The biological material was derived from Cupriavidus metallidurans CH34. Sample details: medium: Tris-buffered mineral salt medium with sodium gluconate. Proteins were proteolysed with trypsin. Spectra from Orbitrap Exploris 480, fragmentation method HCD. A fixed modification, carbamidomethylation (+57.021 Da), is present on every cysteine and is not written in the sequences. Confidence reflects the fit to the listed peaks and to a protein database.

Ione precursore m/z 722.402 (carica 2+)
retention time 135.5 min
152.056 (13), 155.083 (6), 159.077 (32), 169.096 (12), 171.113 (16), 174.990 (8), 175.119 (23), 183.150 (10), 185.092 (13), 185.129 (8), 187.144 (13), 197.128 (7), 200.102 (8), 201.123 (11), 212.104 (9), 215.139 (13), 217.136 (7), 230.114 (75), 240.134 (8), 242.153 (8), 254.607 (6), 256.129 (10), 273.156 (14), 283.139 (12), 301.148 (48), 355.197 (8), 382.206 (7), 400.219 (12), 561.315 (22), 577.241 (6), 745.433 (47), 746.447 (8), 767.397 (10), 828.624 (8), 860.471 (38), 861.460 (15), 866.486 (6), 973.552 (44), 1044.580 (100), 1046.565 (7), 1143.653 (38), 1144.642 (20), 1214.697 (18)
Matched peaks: 175.119 -> y1 +R, 561.315 -> y4 +SLW, 745.433 -> y6 +AL, 860.471 -> y7 +D, 973.552 -> y8 +L, 1044.580 -> y9 +A, 1143.653 -> y10 +V, 1214.697 -> y11 +A, 159.077 -> b2 +TG, 230.114 -> b3 +A, 301.148 -> b4 +A, 400.219 -> b5 +V, 212.104 -> b3-H2O, 283.139 -> b4-H2O, 382.206 -> b5-H2O, 273.156 -> a4, 171.113 -> int. AV, 185.129 -> int. AL, 200.102 -> int. GAA, 201.123 -> int. LS
Likeliest peptide: TGAAVALDALSLWR 99%
PTMs: none
Share of listed intensity explained: 72%
Cleavages seen: 9 of 13
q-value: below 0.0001
Residues whose order the peaks leave open: T1-G2, A9-L10, S11-W13